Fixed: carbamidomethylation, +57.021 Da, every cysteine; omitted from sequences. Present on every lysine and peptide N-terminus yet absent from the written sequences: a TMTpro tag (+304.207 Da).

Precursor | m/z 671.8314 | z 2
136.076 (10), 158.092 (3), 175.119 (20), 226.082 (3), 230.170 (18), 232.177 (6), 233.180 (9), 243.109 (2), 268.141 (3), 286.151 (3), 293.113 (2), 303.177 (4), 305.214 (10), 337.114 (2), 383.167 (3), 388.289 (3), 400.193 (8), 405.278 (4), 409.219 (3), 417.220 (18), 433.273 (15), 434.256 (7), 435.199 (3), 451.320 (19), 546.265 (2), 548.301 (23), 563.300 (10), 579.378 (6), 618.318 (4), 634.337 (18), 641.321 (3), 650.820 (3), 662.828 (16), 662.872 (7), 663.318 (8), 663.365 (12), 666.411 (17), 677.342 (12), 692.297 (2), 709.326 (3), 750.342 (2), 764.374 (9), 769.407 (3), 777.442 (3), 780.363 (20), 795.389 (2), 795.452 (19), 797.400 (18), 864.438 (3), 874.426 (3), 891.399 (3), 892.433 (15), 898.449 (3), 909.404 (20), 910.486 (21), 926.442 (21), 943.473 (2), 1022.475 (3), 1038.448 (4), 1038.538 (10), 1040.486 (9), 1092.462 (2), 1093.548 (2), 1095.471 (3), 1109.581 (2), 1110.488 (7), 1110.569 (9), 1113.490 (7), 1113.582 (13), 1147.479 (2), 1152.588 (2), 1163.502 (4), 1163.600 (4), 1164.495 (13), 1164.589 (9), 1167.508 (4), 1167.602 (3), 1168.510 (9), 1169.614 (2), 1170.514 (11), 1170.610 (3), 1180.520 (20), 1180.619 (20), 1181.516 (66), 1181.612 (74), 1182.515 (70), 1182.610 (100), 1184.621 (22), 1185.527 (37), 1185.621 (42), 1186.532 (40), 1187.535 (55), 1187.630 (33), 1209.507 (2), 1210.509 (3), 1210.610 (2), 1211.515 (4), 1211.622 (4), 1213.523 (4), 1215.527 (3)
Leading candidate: EEAYENQR
Est. probability: 99%
Molecular formula: C50[13C]7H88N14[15N]2O21
Monoisotopic mass: 1341.6485 Da
Precursor mass error: -0.2 ppm
Explained intensity: 20%
Bonds covered: 7 of 7
Protein match: Tectonin beta-propeller repeat-containing protein 1 (Tecpr1, Q80VP0)
Residues: 69-76
Annotation: 136.076: imm Y, 158.092: y1-NH3, 175.119: y1, 286.151: y2-NH3, 303.177: y2, 305.214: cleaved tag, 400.193: y3-NH3, 417.220: y3, 434.256: b1, 546.265: y4, 563.300: b2, 634.337: b3, 662.828: parent-H2O^2, 663.318: parent-NH3^2, 692.297: y5-NH3, 709.326: y5, 769.407: a4, 780.363: y6, 797.400: b4, 891.399: y7-H2O, 898.449: a5, 909.404: y7, 926.442: b5, 1022.475: b6-H2O, 1040.486: b6

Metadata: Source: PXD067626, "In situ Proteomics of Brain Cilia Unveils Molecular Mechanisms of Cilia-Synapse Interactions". Sample origin: Mus musculus. Sample details: extract: streptavidin-enriched biotinylated proteins; fraction: fraction 1. The digestion used trypsin. Fragmentation type: HCD.